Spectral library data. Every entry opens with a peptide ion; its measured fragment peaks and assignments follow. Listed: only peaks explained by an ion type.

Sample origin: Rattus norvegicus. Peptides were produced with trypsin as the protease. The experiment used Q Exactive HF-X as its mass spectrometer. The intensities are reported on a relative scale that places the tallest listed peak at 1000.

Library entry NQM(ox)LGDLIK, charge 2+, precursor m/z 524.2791
916.480:79 (y8-NH3+)
805.450:487 (y7+)
741.450:482 (y7-CH4SO+)
658.410:1000 (y6+)
545.330:849 (y5+)
543.220:96 (b5-NH3+)
488.310:108 (y4+)
458.250:183 (y8-H2O++)
403.230:66 (y7++)
394.720:141 (y7-NH3++)
390.140:235 (b3+)
373.280:401 (y3+)
373.120:94 (b3-NH3+)
371.230:182 (y7-CH4SO++)
286.140:441 (int LGD)
260.200:347 (y2+)
243.110:635 (b2+)
226.080:511 (b2-NH3+)
Confidence: 99%